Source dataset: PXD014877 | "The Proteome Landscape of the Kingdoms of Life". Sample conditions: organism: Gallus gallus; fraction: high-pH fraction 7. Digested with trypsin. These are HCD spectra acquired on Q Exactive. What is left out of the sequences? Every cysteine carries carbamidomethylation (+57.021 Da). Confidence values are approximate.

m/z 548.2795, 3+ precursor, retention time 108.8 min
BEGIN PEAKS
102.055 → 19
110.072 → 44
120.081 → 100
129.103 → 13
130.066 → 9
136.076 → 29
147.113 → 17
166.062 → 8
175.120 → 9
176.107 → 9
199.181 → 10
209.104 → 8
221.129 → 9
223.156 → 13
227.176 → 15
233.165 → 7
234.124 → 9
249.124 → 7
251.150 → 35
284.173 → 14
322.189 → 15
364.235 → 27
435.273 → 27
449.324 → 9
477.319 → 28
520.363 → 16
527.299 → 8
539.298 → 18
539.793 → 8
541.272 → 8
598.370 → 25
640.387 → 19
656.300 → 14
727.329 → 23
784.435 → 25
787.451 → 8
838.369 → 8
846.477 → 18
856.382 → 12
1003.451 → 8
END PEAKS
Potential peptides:
* LHILYFEADEQHK (99%)
PTMs: none; Chemical formula: C76H111N19O22; Calculated monoisotopic mass: 1641.8151 Da; Precursor mass error: +1.0 ppm; Cleavages seen: 9 of 12; Protein: Protein phosphatase 1 regulatory subunit 21 (PPP1R21, Q5ZL12); Residues the ladder does not order: L1-H2, E7-A8, E10-Q11
Peak annotations:
ion	m/z
imm. F	120.081
imm. H	110.072
b2	251.150
imm. Y	136.076
b4	477.319
b3	364.235
b5	640.387
imm. E	102.055
y1	147.113
internal-IL	227.176
y2	284.173
y5	656.300
y1-H2O	129.103
a2	223.156
y7	856.382
internal-IL-CO	199.181
a4	449.324
b6	787.451
y8	1003.451
y7-H2O	838.369
y4	541.272
internal-HILY	527.299